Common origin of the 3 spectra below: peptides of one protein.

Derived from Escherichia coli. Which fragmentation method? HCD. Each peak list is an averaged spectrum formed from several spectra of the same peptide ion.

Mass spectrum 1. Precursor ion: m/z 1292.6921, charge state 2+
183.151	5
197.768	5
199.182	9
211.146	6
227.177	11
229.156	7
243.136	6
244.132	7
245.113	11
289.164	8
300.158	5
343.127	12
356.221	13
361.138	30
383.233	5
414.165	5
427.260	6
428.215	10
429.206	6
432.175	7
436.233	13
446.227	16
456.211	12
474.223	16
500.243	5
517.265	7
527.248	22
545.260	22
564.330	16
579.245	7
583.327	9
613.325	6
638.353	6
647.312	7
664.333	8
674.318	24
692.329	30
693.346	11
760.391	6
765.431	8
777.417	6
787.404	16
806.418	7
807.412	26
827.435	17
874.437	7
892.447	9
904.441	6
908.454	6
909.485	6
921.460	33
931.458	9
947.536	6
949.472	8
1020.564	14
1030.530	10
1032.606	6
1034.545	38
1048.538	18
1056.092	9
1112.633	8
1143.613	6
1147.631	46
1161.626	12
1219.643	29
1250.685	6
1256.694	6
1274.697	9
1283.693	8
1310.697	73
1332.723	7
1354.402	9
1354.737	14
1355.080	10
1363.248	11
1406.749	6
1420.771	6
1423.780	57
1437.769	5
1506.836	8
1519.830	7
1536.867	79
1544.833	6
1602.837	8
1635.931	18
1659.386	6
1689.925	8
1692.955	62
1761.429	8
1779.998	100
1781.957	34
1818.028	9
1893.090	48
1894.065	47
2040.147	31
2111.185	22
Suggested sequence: SGTDIAFLSGVLLYLLNNEKFNR (very strong)
Annotation:
1779.998 y15
1536.867 y12
1310.697 y10
1692.955 y14
1423.780 y11
1893.090 y16
1894.065 y16 13C
1147.631 y9
1034.545 y8
921.460 y7
2040.147 y17
692.329 b7
361.138 b4
807.412 y6
674.318 b7-H2O
527.248 b6-H2O
2111.185 y18
545.260 b6
1048.538 b11
1635.931 y13
446.227 a5
564.330 y4
787.404 b8-H2O
474.223 b5
436.233 y3
343.127 b4-H2O
1161.626 b12
456.211 b5-H2O
227.177 internal-LL
1030.530 b11-H2O
931.458 b10-H2O
199.182 internal-LL-CO
1056.092 y18(2+)
892.447 b9
1274.697 b13
949.472 b10
1283.693 prec-H2O(2+)
664.333 a7
289.164 y2
1112.633 y19(2+)
1519.830 y12-NH3
874.437 b9-H2O
244.132 internal-SGV
517.265 a6
1143.613 b12-H2O
904.441 y7-NH3
1406.749 y11-NH3
1256.694 b13-H2O
1437.769 b14
300.158 internal-DIA

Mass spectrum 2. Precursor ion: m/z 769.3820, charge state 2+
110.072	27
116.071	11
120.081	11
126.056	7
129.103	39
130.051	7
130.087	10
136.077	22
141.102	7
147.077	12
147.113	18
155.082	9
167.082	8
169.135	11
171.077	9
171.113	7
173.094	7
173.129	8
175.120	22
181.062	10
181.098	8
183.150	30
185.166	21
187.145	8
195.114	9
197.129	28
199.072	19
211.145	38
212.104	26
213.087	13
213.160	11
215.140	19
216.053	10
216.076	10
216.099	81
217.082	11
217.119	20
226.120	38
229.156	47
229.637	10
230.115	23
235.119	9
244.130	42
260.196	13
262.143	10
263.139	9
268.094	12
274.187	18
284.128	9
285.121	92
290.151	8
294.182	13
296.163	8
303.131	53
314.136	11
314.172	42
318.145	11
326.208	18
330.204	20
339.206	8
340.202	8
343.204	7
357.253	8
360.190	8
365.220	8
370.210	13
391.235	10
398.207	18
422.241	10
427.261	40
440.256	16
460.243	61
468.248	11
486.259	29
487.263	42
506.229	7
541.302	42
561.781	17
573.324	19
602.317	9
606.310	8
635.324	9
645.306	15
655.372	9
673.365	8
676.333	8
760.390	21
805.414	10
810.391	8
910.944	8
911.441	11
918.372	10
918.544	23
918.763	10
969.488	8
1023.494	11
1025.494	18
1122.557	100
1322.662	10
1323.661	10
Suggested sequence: SQSLPGYMTLPSEK (very strong)
Annotation:
1122.557 y10
285.121 b3-H2O
216.099 b2
460.243 y4
303.131 b3
129.103 y1-H2O
136.077 imm(Y)
760.390 prec-H2O(2+)
573.324 y5
199.072 b2-NH3
1025.494 y9
398.207 b4-H2O
147.113 y1
561.781 y10(2+)
318.145 internal-PGY
314.136 internal-PSE
1323.661 y12 13C
1322.662 y12
130.087 y1-NH3
805.414 y7

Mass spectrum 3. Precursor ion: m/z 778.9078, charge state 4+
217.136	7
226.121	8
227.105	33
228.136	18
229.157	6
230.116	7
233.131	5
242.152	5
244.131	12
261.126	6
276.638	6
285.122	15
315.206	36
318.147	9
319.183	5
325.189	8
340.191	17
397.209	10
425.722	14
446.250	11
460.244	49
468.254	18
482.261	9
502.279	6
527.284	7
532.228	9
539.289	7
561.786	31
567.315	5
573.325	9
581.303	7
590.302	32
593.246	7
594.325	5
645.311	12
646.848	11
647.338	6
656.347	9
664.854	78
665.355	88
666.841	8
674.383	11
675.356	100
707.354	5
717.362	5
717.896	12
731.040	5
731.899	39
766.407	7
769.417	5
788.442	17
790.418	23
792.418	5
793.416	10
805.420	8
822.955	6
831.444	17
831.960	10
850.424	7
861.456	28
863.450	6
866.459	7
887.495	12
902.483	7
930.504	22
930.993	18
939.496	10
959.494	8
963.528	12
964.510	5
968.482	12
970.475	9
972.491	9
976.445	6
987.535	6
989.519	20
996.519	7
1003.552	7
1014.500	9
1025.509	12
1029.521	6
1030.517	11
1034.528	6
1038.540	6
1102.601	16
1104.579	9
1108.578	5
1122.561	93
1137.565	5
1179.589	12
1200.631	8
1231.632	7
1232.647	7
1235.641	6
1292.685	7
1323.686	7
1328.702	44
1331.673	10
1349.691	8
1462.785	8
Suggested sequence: RGHSNIQGLTDLGLLSQSLPGYMTLPSEK (very strong)
Annotation:
675.356 b13(2+)
1122.561 y10
665.355 b6
460.244 y4
731.899 b14(2+)
590.302 b11(2+)
561.786 y10(2+)
930.504 b18-H2O(2+)
989.519 b28(3+)
930.993 b18-NH3(2+)
228.136 internal-NI
788.442 b15(2+)
425.722 b8(2+)
963.528 b9
1025.509 y9
1179.589 b11
968.482 y8
646.848 b12(2+)
674.383 y6
831.960 b16(2+)
793.416 b7
939.496 b18(2+)
397.209 b7(2+)
1331.673 b13-H2O
318.147 internal-PGY
573.325 y5
482.261 b9(2+)
1462.785 b14
666.841 b13-NH3(2+)
805.420 y7
1349.691 b13
581.303 b11-H2O(2+)
902.483 y17-NH3(2+)
850.424 b8
1292.685 b12
647.338 b6-H2O
1235.641 y11
987.535 b19-NH3(2+)
822.955 b16-H2O(2+)
276.638 b5(2+)
717.362 y13-NH3(2+)
242.152 internal-IQ

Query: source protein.
Formate dehydrogenase-O major subunit (fdoG, P32176).

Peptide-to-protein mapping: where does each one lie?
SGTDIAFLSGVLLYLLNNEKFNR (277-299), RGHSNIQGLTDLGLLSQSLPGYMTLPSEK (446-474), SQSLPGYMTLPSEK (461-474).

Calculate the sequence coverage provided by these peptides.
5% coverage, from 52 of 1016 residues.